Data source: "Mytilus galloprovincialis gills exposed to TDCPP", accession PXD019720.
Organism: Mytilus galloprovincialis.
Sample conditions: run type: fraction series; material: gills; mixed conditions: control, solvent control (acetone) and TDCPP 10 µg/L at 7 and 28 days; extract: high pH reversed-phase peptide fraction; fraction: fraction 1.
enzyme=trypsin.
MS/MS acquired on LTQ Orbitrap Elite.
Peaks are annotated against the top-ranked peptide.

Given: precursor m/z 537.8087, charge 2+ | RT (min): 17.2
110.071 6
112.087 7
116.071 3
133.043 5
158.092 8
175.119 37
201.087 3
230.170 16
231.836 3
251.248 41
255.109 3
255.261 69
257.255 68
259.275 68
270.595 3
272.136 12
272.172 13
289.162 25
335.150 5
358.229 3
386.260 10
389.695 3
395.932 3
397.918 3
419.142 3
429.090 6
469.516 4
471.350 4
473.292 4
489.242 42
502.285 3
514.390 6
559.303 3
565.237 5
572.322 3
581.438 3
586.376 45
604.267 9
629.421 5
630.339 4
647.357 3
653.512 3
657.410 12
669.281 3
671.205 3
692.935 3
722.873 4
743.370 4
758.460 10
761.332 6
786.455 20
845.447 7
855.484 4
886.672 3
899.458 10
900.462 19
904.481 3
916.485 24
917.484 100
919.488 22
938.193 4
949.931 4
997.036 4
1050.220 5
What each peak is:
175.12  y1
289.16  y2
489.24  y4
604.27  y5
471.35  b2
586.38  b3
657.41  b4
786.46  b5
158.09  y1-NH3
272.14  y2-NH3
629.42  a4
758.46  a5
112.09  imm(R-NH3)
230.17  tag ion
Best candidate: LK[TMT6plex]DAENR, 95%
Chemical formula: C42[13C]4H80N13[15N]O15 | Calculated mass: 1073.6032 Da | Cleavages seen: 5 of 6 | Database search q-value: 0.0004 | Observed mass: 1073.603 Da